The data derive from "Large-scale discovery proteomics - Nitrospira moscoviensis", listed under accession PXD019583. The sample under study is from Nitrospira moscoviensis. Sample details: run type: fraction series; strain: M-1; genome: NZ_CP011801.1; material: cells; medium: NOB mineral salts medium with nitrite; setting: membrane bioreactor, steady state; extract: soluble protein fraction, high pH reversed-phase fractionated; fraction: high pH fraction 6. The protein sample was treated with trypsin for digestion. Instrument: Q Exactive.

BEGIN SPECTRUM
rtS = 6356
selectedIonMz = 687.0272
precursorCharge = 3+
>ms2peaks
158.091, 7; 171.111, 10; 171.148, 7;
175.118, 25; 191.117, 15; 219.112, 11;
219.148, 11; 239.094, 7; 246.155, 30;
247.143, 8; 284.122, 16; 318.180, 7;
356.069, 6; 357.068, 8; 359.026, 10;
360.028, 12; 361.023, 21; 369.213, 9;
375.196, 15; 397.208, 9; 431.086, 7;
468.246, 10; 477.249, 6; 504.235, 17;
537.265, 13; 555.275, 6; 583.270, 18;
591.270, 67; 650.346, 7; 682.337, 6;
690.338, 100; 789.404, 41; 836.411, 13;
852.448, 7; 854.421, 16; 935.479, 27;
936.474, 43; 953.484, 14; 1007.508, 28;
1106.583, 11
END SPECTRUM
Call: LGTPADIADVVAFVVSEEAR
Probability correct: 99%
PTMs: none
Theoretical neutral mass: 2058.0633 Da
Mass error: -1.7 ppm
Backbone bonds with an ion: 14 of 19
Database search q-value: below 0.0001
Protein: Putative oxidoreductase (NITMOv2_0018, A0A0K2G7A5)
Species: Nitrospira moscoviensis
Identified fragments: 158.091 -> y1-NH3, 171.111 -> b2, 175.118 -> y1, 191.117 -> int. AF-CO, 219.112 -> int. AF, 219.148 -> int. FV-CO, 246.155 -> y2, 247.143 -> int. FV, 284.122 -> int. PAD, 318.180 -> int. VAF, 369.213 -> b4, 375.196 -> y3, 397.208 -> int. PADI, 468.246 -> int. PADIA, 504.235 -> y4, 537.265 -> b6-H2O, 555.275 -> b6, 583.270 -> int. PADIAD, 591.270 -> y5, 650.346 -> b7-H2O, 690.338 -> y6, 789.404 -> y7, 836.411 -> b9-H2O, 854.421 -> b9, 935.479 -> b10-H2O, 936.474 -> y8, 953.484 -> b10, 1007.508 -> y9, 1106.583 -> y10